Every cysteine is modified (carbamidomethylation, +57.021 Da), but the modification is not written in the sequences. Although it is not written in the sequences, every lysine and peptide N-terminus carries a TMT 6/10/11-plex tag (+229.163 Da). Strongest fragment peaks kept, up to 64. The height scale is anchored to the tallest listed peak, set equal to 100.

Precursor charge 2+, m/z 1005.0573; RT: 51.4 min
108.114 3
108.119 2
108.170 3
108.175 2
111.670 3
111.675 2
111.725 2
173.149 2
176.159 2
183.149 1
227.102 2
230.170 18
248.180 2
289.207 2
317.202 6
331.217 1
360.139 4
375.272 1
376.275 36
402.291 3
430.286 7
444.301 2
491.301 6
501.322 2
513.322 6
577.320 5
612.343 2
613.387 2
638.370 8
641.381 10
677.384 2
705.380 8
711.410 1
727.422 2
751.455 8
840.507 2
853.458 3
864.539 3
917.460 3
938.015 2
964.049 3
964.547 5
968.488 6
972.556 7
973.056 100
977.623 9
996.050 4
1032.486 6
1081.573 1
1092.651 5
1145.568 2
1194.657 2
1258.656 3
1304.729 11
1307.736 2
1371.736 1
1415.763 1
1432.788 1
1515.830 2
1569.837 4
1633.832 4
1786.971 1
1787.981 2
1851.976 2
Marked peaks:
376.28,y1
491.30,y2
638.37,y3
751.46,y4
864.54,y5
977.62,y6
1092.65,y7
1304.73,y9
1432.79,y10
317.20,b1
430.29,b2
577.32,b3
705.38,b4
917.46,b6
1032.49,b7
1145.57,b8
1258.66,b9
1371.74,b10
1633.83,b12
1415.76,y10-NH3
1515.83,y11-CH4SO
513.32,b3-CH4SO
641.38,b4-CH4SO
853.46,b6-CH4SO
968.49,b7-CH4SO
1081.57,b8-CH4SO
1194.66,b9-CH4SO
1307.74,b10-CH4SO
1569.84,b12-CH4SO
289.21,a1
402.29,a2
677.38,a4
973.06,parent-CH4SO²⁺
996.05,parent-H2O²⁺
230.17,intact tag
Sequence: SLM[Oxidation]QPDDLILFDK (0.99)
Formula: C85[13C]8H151N17[15N]2O27S
Precursor error: +2.2 ppm
Intensity explained: 82%
Cleavages seen: 11 of 12
Protein match: Pyridoxal phosphate-dependent aminotransferase family protein (DQK91_13205, A0A6P1ZG08)
Position in protein: 121-133
Measured neutral mass: 2008.100 Da
Stretches of unproven order: P5-D6

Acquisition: The sample analysed here came from Oceanidesulfovibrio marinus. Experimental condition: run type: fraction series; strain: CS1; material: cells. Protease used: trypsin. Setup: Q Exactive Plus, HCD.